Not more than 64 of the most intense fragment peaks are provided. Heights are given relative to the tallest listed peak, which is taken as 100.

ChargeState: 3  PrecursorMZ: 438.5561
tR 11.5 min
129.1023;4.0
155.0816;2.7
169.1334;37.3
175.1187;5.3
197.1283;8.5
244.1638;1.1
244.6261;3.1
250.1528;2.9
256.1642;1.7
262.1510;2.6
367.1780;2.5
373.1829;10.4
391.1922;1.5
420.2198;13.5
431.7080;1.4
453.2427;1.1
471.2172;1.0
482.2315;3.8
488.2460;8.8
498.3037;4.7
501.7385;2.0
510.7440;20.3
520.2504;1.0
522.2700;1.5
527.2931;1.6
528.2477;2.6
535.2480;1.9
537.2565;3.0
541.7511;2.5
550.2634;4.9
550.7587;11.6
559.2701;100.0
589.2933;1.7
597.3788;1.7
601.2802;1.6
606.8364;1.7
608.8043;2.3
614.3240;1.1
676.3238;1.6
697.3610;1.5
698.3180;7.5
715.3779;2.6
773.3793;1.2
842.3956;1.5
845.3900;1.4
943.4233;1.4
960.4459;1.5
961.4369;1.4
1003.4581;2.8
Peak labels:
y1 +R	175.12
y4 +SGT	420.22
y5 +D	535.25
y8(2+) +GNR	431.71
y9(2+) +T	482.23
y10(2+) +G	510.74
y11(2+) +P	559.27
y11(3+)	373.18
y12(2+) +V	608.80
b2 +PV	197.13
y8-NH3	845.39
y10-NH3	1003.46
y10-H2O(2+)	501.74
y11-H2O(2+)	550.26
y11-NH3(2+)	550.76
a2	169.13
internal-PG	155.08
Suggested sequence: PVPGTGNRDSGTR - secure
Modifications: none
Molecular formula: C52H88N20O20
Mass error: -1.4 ppm
Bond coverage: 8 of 12
Neutral mass: 1312.646 Da

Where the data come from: Experimental condition: run type: standard. The fragmentation method was HCD. The peptides are synthetic standards.